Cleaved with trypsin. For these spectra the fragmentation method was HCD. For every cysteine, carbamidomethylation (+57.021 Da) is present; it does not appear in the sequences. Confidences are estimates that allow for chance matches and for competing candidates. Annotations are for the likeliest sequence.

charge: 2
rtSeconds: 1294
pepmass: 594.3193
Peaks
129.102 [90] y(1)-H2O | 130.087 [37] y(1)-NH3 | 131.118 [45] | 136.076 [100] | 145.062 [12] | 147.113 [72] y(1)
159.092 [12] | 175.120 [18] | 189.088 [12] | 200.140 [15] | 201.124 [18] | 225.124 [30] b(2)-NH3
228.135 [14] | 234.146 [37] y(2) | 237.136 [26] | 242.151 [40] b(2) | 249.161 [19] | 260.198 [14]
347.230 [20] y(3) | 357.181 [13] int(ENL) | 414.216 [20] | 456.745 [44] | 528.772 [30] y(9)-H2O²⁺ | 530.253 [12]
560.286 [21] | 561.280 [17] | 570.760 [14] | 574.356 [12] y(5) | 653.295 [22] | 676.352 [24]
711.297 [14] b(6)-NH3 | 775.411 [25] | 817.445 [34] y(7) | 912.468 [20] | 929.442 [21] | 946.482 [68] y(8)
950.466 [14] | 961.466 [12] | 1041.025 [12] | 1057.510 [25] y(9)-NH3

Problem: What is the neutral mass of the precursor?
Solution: First m/z − 1.00728, then × 2: 1186.624 Da.

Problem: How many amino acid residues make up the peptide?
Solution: Residues: 10.

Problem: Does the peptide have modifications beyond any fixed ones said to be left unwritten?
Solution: None.

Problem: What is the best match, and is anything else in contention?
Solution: LQENENLLSK 0.99

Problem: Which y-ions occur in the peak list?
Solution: y1, y2, y3, y5, y7 and y8.

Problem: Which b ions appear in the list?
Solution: b2.

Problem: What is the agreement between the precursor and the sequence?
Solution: The calculated value is m/z 594.3170, and the resulting error is +3.9 ppm.

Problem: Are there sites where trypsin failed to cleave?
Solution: None were missed.